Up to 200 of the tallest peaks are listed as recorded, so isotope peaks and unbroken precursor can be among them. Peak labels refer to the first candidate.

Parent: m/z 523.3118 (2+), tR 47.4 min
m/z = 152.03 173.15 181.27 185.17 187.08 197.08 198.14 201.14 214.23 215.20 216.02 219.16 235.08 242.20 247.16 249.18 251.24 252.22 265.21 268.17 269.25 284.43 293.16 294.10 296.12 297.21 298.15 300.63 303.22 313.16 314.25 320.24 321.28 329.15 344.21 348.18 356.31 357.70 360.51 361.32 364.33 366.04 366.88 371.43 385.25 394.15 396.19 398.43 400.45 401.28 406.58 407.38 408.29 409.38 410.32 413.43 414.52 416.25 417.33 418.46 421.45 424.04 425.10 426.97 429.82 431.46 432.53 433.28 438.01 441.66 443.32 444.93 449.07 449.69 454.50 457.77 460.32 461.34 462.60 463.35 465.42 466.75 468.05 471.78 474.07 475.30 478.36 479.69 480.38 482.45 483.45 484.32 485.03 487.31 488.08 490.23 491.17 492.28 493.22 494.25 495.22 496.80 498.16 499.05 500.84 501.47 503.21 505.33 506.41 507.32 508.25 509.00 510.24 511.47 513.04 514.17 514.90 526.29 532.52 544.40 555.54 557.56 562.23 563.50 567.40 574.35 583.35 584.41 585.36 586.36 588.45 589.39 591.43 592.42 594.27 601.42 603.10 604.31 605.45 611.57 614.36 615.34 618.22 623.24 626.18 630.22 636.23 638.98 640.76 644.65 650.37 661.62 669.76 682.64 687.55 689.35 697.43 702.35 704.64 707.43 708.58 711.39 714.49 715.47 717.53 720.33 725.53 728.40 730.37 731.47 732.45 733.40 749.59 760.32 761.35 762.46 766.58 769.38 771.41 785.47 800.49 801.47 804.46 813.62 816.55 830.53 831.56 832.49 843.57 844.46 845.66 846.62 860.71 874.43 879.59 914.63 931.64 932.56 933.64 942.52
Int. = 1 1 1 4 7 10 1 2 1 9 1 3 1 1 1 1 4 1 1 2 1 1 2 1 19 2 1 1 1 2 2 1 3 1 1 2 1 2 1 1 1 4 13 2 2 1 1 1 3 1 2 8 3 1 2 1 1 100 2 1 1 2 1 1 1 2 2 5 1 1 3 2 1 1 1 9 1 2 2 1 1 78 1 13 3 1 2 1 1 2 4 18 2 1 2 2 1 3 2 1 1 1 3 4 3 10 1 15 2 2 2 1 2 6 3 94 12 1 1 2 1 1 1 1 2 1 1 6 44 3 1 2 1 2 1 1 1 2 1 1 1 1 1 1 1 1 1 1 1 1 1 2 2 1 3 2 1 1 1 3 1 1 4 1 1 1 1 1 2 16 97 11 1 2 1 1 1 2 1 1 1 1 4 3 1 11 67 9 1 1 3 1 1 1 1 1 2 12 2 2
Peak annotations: 416.25 [y(6) 2+], 732.45 [y(5)], 514.17 [precursor-H2O 2+], 466.75 [y(7) 2+], 831.56 [y(6)], 585.36 [y(4)], 296.12 [b(3)-H2O], 484.32 [y(3)], 366.88 [y(5) 2+], 932.56 [y(7)], 733.40 [y(5) M+1], 197.08 [b(2)-H2O], 215.20 [b(2)], 457.77 [y(7)-H2O 2+], 832.49 [y(6) M+1], 407.38 [y(6)-H2O 2+], 187.08 [a(2)], 433.28 [a(4)], 185.17 [y(1)], 714.49 [y(5)-H2O], 707.43 [b(6)-H2O], 586.36 [y(4) M+1], 321.28 [y(2)], 443.32 [b(4)-H2O], 461.34 [b(4)], 544.40 [b(5)-H2O], 567.40 [y(4)-H2O], 314.25 [b(3)], 933.64 [y(7) M+1], 708.58 [b(6)-H2O M+1], 715.47 [y(5)-H2O M+1]
Call: ITVFTYK[Label:13C(6)15N(2)]R[Label:13C(6)15N(4)]
Certainty: high
Modifications: a heavy SILAC label on K7 and a heavy SILAC label on R8
Precursor mass error: +0.3 ppm
Explained intensity: 67%
Bonds covered: 7 of 7
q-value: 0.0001
Protein match: Large ribosomal subunit protein bL21 (rplU, A6QHI9)
Position in protein: 71-78
Species: Staphylococcus aureus
Observed mass: 1044.609 Da
Residues the ladder does not order: none

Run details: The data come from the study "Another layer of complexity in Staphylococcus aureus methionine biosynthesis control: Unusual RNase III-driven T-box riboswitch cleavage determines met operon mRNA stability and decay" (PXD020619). The specimen is from Staphylococcus aureus subsp. aureus str. Newman. Protease used: trypsin. Which fragmentation method? CID. The fragment scans are low resolution (about ±0.5 m/z).